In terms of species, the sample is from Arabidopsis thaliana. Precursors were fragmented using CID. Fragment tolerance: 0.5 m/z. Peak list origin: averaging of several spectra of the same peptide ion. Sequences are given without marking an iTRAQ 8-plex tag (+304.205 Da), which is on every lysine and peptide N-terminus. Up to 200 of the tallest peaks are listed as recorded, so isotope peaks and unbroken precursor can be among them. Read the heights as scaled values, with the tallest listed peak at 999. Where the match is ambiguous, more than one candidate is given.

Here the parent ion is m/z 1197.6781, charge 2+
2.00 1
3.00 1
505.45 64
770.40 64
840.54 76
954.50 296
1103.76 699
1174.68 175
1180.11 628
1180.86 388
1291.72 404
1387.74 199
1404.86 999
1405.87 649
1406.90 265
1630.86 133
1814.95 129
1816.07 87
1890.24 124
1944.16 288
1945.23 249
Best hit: TVAYTNHTVLPEALEK [0.99]
PTMs: only the fixed ones
Calculated mass: 2393.3416 Da
Explained intensity: 77%
Bonds covered: 8 of 15
Peak labels:
mz,ion
1404.86,b10
1103.76,y7
1405.87,b10 isotope
1291.72,b9
954.50,b6
1944.16,b15
1945.23,b15 isotope
1387.74,b10-NH3
1174.68,b8-H2O
1630.86,b12
1814.95,b14
1890.24,y14
1816.07,b14 isotope
840.54,b5
505.45,b2